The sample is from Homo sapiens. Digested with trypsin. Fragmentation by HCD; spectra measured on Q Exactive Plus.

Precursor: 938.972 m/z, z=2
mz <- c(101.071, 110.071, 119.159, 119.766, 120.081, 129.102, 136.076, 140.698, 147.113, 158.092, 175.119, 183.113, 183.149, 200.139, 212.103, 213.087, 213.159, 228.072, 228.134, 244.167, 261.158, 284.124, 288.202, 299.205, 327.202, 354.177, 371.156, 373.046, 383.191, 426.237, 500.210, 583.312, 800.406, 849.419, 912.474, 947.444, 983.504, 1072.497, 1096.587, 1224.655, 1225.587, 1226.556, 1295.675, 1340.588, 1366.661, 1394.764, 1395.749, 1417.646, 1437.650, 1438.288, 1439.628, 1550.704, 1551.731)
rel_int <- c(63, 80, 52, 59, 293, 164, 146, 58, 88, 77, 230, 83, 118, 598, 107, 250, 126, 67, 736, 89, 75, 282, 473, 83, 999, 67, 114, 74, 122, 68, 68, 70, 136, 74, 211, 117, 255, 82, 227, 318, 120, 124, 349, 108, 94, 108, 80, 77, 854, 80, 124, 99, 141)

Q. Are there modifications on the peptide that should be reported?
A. No reportable modification.

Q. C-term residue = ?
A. R (arginine).

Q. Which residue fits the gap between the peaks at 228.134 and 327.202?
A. The interval measures 99.068 and matches valine (V), residue mass 99.068.

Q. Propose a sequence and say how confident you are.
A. NLVLPDMFFSFYDLR
Chance of being right: 99%

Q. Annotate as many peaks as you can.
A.
175.119	y1
288.202	y2
800.406	y6
947.444	y7
1225.587	y9
1340.588	y10
1437.650	y11
1550.704	y12
228.134	b2
327.202	b3
158.092	y1-NH3
912.474	b8-H2O
200.139	a2
299.205	a3
213.087	internal PD
213.159	internal LV
120.081	imm F
136.076	imm Y

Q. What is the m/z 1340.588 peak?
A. The signal at m/z 1340.588 is annotated y10: the last 10 residues (DMFFSFYDLR), charge 1+.

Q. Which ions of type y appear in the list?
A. y1, y2, y6, y7, y9, y10, y11 and y12.